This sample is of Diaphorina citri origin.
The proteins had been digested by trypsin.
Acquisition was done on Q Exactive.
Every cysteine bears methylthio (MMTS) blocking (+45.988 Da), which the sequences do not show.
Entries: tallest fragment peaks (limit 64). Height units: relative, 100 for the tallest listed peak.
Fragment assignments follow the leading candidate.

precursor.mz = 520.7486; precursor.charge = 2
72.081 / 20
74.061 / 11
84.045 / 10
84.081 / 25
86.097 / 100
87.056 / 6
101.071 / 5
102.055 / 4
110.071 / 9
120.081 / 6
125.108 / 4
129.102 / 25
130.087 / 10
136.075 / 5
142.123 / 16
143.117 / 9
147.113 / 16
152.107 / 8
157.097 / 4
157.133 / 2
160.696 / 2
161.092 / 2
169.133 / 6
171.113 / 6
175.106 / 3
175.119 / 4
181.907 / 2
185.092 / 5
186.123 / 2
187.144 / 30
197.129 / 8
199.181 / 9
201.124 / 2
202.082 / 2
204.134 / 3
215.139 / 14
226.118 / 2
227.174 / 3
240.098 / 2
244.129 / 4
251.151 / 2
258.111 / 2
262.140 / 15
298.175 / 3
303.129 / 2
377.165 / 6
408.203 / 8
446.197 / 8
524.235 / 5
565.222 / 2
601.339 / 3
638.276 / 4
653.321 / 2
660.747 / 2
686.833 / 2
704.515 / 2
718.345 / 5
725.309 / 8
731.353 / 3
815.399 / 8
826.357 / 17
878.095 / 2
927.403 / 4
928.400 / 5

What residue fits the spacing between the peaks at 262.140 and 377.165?
The separation is 115.025, consistent with aspartate (D) at residue mass 115.027.

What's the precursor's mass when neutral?
Neutral mass: 1039.483 Da; formula: (m/z − 1.00728) × 2.

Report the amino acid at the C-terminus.
That is lysine (K).

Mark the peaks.
147.113 -> y1+ +K, 262.140 -> y2+ +D, 377.165 -> y3+ +D, 524.235 -> y4+ +F, 638.276 -> y5+ +N, 725.309 -> y6+ +S, 826.357 -> y7+ +T, 927.403 -> y8+ +T, 215.139 -> b2+ +LT, 129.102 -> y1-H2O+, 130.087 -> y1-NH3+, 244.129 -> y2-H2O+, 197.129 -> b2-H2O+, 298.175 -> b3-H2O+, 187.144 -> a2+, 202.082 -> internal SN, 303.129 -> internal TSN, 74.061 -> Imm-T, 84.081 -> Imm-K-NH3, 86.097 -> Imm-L/I, 87.056 -> Imm-N, 120.081 -> Imm-F

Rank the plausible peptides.
LTTSNFDDK
Confidence in the match: very high

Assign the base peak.
The ion Imm-L/I gives the peak at m/z 86.097; it corresponds to the immonium ion of leucine or isoleucine.